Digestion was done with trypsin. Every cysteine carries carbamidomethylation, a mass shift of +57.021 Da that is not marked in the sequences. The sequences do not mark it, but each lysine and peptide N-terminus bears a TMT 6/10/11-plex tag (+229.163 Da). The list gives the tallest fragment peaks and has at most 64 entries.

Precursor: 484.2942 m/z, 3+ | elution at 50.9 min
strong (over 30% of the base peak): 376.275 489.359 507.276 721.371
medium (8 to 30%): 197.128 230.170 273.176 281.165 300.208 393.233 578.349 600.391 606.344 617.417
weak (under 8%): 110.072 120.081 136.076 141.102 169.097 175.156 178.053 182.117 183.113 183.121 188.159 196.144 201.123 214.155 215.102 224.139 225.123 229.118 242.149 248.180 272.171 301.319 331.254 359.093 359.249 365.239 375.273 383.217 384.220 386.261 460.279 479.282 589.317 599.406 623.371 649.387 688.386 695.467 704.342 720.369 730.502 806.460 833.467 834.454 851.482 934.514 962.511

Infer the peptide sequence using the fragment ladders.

The precursor, m/z 484.2942 with charge state 3+, has neutral mass 1449.861 Da.

y ions read from the C-terminal end; the starting point is water plus a proton (19.018):
y1 376.275: +357.257 = K(+229.16)
y2 489.359: +113.084 = L/I
y3 617.417: +128.058 = Q
y4 730.502: +113.085 = L/I
Intact peptide (MH+) less the final y ion: 720.37 = an unresolved gap

Series: b; read from: N-terminus; start: a proton (1.007):
b1 393.233: +392.226 = Y with the terminal +229.16
b2 507.276: +114.043 = N
b3 606.344: +99.068 = V
b4 721.371: +115.027 = D
b5 834.454: +113.083 = L/I
b6 962.511: +128.057 = Q
From the last b ion to the whole peptide (MH+ - H2O): 470.35 = a mass that would fit K(+229.16) + L/I

The peptide comes out as YNVDIQIK, calculated mass 1449.860 Da. Note that the steps do not separate L from I.

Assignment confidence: near certain
Matched peaks: 376.275 y1 | 489.359 y2 | 617.417 y3 | 730.502 y4 | 393.233 b1 | 507.276 b2 | 606.344 b3 | 721.371 b4 | 834.454 b5 | 962.511 b6 | 359.249 y1-NH3 | 599.406 y3-H2O | 600.391 y3-NH3 | 589.317 b3-NH3 | 704.342 b4-NH3 | 365.239 a1 | 479.282 a2 | 578.349 a3 | 806.460 a5 | 934.514 a6 | 201.123 internal DI-CO | 214.155 internal IQ-CO | 215.102 internal VD | 229.118 internal DI | 242.149 internal IQ | 136.076 Y immonium | 230.170 cleaved tag